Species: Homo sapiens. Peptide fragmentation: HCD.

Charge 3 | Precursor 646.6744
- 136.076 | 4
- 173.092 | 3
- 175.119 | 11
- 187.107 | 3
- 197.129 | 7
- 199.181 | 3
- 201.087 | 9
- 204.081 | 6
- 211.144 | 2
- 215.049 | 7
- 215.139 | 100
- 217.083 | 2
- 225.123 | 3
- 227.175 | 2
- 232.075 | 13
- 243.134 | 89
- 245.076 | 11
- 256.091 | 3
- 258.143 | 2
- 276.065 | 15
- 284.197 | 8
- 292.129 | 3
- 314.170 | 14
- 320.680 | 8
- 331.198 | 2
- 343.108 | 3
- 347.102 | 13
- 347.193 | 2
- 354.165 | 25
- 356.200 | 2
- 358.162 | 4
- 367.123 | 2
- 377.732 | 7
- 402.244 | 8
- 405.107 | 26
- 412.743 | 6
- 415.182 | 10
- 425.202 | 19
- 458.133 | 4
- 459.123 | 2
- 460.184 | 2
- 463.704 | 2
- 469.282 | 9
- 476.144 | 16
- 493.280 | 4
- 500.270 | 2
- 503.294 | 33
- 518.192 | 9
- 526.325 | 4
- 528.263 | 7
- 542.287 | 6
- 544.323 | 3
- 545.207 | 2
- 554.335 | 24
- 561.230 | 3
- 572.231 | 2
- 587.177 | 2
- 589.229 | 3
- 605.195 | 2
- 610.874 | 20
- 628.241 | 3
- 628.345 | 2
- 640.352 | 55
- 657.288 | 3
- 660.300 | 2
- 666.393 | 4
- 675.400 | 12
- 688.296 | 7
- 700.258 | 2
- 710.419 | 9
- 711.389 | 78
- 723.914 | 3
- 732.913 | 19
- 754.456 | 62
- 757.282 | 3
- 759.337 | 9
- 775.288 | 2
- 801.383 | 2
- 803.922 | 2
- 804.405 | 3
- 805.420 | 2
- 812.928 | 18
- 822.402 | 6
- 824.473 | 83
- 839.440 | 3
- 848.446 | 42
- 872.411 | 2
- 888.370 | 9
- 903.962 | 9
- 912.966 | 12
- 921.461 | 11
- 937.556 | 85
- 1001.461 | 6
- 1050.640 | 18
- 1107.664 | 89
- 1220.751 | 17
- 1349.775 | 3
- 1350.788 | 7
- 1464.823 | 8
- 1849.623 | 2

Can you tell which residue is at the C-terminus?
R, that is, arginine.

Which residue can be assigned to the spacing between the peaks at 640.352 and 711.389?
Taking the difference yields 71.037, in agreement with alanine (A), residue mass 71.037.

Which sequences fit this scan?
IEAC[Carbamidomethyl]DELGIILAHTNLR 99%

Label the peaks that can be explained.
173.092 [internal-EA-CO] | 175.119 [y1] | 199.181 [internal-II-CO] | 201.087 [internal-EA] | 204.081 [internal-AC[Carbamidomethyl]-CO] | 215.139 [a2] | 217.083 [internal-DE-CO] | 225.123 [b2-H2O] | 227.175 [internal-II] | 232.075 [internal-AC[Carbamidomethyl]] | 243.134 [b2] | 245.076 [internal-DE] | 276.065 [internal-C[Carbamidomethyl]D] | 284.197 [internal-LGI] | 314.170 [b3] | 320.680 [y5++] | 347.102 [internal-AC[Carbamidomethyl]D] | 347.193 [y6-H2O++] | 356.200 [y6++] | 358.162 [internal-DEL] | 402.244 [y3] | 405.107 [internal-C[Carbamidomethyl]DE] | 412.743 [y7++] | 415.182 [internal-DELG] | 469.282 [y8++] | 476.144 [internal-EAC[Carbamidomethyl]D] | 503.294 [y4] | 518.192 [internal-C[Carbamidomethyl]DEL] | 542.287 [y14+++] | 554.335 [y10++] | 561.230 [a5] | 589.229 [b5] | 610.874 [y11++] | 640.352 [y5] | 666.393 [y12-H2O++] | 675.400 [y12++] | 700.258 [b6-H2O] | 711.389 [y6] | 732.913 [y13++] | 803.922 [y14-H2O++] | 812.928 [y14++] | 824.473 [y7] | 839.440 [y15-H2O++] | 848.446 [y15++] | 888.370 [b8] | 903.962 [y16-H2O++] | 912.966 [y16++] | 937.556 [y8] | 1001.461 [b9] | 1050.640 [y9] | 1107.664 [y10] | 1220.751 [y11] | 1464.823 [y13]